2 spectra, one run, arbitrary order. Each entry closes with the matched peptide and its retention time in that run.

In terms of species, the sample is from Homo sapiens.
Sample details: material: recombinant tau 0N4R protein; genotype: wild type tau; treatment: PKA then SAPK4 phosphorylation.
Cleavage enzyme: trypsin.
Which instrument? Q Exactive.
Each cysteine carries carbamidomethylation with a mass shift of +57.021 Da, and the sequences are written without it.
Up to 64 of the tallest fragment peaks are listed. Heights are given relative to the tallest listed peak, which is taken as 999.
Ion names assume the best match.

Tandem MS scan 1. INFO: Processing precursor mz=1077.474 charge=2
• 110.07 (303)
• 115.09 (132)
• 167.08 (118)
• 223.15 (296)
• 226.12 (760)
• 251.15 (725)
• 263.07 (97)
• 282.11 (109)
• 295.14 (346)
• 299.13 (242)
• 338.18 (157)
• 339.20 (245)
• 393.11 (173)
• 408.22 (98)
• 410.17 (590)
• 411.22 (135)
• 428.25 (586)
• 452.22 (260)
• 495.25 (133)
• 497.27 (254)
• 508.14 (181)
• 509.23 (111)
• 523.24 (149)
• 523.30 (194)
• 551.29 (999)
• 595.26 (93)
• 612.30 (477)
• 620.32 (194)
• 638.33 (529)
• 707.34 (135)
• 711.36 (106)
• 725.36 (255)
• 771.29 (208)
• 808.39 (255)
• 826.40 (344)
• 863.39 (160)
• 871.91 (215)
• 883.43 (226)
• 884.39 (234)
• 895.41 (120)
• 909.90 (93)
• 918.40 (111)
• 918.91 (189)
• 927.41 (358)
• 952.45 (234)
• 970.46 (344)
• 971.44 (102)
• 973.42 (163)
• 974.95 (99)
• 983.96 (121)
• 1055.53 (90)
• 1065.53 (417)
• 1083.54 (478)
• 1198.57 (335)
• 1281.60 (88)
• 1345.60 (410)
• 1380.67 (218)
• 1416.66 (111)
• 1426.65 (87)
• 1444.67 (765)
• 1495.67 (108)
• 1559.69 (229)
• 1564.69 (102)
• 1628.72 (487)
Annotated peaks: 428.25 y4; 251.15 b2 +HL; 338.18 b3 +S; 452.22 b4 +N; 551.29 b5 +V; 638.33 b6 +S; 725.36 b7 +S; 826.40 b8 +T; 883.43 b9 +G; 970.46 b10 +S; 1083.54 b11 +I; 1198.57 b12 +D; 1345.60 b13 +M(+15.99); 1444.67 b14 +V; 1559.69 b15 +D; 411.22 y4-NH3; 497.27 y5-H3PO4; 612.30 y6-H3PO4; 711.36 y7-H3PO4; 620.32 b6-H2O; 707.34 b7-H2O; 808.39 b8-H2O; 952.45 b10-H2O; 1065.53 b11-H2O; 1281.60 b13-CH4SO; 1380.67 b14-CH4SO; 1426.65 b14-H2O; 1628.72 b16-H3PO4; 863.39 b17-H3PO4²⁺; 927.41 b18-H3PO4²⁺; 983.96 b19-H3PO4²⁺; 223.15 a2; 523.30 a5; 226.12 int PQ; 263.07 int DM(+15.99); 339.20 int PQL; 393.11 int S(+79.97)PQ; 508.14 int DS(+79.97)PQ; 110.07 Imm-H
Best match: HLSNVSSTGSIDM(+15.99)VDS(+79.97)PQLA
Confidence: 0.99
Recorded at 36.2 min

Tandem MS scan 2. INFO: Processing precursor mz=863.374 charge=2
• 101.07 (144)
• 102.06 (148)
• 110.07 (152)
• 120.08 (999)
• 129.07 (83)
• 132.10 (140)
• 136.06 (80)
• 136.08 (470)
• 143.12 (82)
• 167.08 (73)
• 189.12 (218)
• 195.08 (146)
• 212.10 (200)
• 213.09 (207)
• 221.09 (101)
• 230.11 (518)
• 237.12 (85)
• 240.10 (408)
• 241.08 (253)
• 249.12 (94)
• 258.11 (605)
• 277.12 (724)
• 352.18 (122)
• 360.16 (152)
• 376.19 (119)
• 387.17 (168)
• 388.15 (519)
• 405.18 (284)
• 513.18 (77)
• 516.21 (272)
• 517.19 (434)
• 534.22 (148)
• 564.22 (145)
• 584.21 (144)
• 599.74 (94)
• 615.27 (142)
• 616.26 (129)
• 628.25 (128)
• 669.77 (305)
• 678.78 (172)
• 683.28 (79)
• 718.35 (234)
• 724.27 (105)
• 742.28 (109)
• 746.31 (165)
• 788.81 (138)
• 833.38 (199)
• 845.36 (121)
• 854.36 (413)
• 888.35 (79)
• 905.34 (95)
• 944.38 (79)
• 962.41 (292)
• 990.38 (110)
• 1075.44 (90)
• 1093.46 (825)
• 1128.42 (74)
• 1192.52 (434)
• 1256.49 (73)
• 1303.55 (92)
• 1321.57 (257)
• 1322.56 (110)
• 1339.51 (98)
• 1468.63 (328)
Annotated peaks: 132.10 y1 +L; 189.12 y2 +G; 352.18 y3 +Y; 718.35 y7; 833.38 y8 +D; 1093.46 y10 +ME; 1192.52 y11 +V; 1321.57 y12 +E; 1468.63 y13 +F; 258.11 b2 +QE; 405.18 b3 +F; 534.22 b4 +E; 1303.55 y12-H2O; 240.10 b2-H2O; 241.08 b2-NH3; 387.17 b3-H2O; 388.15 b3-NH3; 516.21 b4-H2O; 517.19 b4-NH3; 615.27 b5-H2O; 616.26 b5-NH3; 746.31 b6-H2O; 990.38 b8-H2O; 1128.42 b9-NH3; 564.22 b9-H2O²⁺; 599.74 b10-H2O²⁺; 1256.49 b11-NH3; 628.25 b11-H2O²⁺; 678.78 b12-H2O²⁺; 101.07 a1; 230.11 a2; 854.36 parent-H2O²⁺; 129.07 int AG; 221.09 int YG; 249.12 int EF-CO; 277.12 int EF; 360.16 int EVM; 376.19 int FEV; 513.18 int MEDH; 102.06 Imm-E; 110.07 Imm-H; 120.08 Imm-F; 136.08 Imm-Y
Best match: QEFEVMEDHAGTYGL
Confidence: 0.99
Recorded at 38.4 min